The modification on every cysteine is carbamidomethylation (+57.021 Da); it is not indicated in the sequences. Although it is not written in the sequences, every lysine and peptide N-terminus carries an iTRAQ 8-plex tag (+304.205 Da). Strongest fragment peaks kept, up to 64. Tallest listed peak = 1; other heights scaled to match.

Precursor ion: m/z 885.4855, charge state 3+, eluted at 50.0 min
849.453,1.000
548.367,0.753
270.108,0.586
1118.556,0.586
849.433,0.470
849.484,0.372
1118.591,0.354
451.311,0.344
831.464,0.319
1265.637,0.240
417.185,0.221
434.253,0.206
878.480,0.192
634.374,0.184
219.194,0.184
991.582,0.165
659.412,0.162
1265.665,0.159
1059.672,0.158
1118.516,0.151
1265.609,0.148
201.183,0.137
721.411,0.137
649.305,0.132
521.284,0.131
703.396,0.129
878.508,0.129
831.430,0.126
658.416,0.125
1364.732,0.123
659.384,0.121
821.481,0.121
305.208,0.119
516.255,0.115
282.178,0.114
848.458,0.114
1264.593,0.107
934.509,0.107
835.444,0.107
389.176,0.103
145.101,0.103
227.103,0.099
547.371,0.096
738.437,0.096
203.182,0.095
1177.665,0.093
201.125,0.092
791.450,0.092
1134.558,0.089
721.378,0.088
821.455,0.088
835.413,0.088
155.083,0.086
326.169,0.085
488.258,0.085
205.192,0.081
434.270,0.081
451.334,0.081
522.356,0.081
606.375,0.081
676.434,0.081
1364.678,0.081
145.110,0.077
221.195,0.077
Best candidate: ESLSQPGDFVLSVLSDQPK
Probability correct: 0.99
Formula: C104[13C]14H192N28[15N]2O38 | Calculated monoisotopic mass: 2653.4424 Da | Mass error: -2.9 ppm | Bonds covered: 15 of 18 | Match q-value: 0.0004 | Protein's organism: Felis catus | Precursor neutral mass: 2653.435 Da
Fragment ions:
PGD internal: 270.108
tag ion: 305.208
b1+: 434.253
y1+: 451.311
b2+: 521.284
y2+: 548.367
a3+: 606.375
b3+: 634.374
y3-H2O+: 658.416
y3-NH3+: 659.412
y3+: 676.434
b4-H2O+: 703.396
b4+: 721.411
y4+: 791.450
b5-H2O+: 831.464
b5+: 849.453
y5+: 878.480
y6+: 991.582
b8+: 1118.556
y8+: 1177.665
b9+: 1265.637
b10+: 1364.678

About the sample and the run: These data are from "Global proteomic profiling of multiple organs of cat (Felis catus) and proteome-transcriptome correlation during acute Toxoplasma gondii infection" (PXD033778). The sample is from Felis catus. Recorded for this sample: time: 7 days post-infection. Digestion: trypsin. Instrument of acquisition: TripleTOF 5600.